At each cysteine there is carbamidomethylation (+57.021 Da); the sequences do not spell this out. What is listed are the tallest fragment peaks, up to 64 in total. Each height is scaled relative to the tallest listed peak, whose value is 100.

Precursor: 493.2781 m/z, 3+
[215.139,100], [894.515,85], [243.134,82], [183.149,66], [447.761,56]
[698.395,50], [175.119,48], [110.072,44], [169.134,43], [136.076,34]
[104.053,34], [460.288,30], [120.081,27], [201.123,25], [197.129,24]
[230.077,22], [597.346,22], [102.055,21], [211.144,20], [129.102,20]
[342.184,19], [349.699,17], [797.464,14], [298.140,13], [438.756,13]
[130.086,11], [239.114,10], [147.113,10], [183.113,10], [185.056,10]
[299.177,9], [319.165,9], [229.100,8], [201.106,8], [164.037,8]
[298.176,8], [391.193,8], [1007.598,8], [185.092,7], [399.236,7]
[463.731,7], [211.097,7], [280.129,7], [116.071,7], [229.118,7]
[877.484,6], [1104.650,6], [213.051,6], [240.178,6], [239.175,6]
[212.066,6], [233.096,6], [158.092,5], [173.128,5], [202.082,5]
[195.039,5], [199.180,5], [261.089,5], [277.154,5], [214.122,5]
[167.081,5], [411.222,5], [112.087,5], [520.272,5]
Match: LEMPLPVTHSVVR
Confidence in the match: 0.99
Molecular formula: C66H112N18O18S
Precursor mass error: +0.1 ppm
Backbone bonds with an ion: 9 of 12
Order not shown by the fragments: L1-E2, S10-V12
Matched peaks: 175.119 -> y1 | 460.288 -> y4 | 597.346 -> y5 | 299.177 -> y5 2+ | 698.395 -> y6 | 349.699 -> y6 2+ | 797.464 -> y7 | 399.236 -> y7 2+ | 894.515 -> y8 | 447.761 -> y8 2+ | 1007.598 -> y9 | 1104.650 -> y10 | 243.134 -> b2 | 158.092 -> y1-NH3 | 877.484 -> y8-NH3 | 438.756 -> y8-H2O 2+ | 215.139 -> a2 | 169.134 -> internal PV-CO | 173.128 -> internal VT-CO | 183.113 -> internal VT-H2O | 183.149 -> internal PL-CO | 197.129 -> internal PV | 201.106 -> internal MP-CO | 201.123 -> internal VT | 211.144 -> internal PL | 229.100 -> internal MP | 233.096 -> internal EM-CO | 239.114 -> internal TH | 261.089 -> internal EM | 298.176 -> internal PVT | 342.184 -> internal MPL | 102.055 -> imm(E) | 104.053 -> imm(M) | 110.072 -> imm(H) | 112.087 -> imm(R-NH3)

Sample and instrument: Sample: Rattus norvegicus. The sample: method: nanoLC-MS/MS, data-dependent acquisition, label-free. Peptides were produced with trypsin as the protease.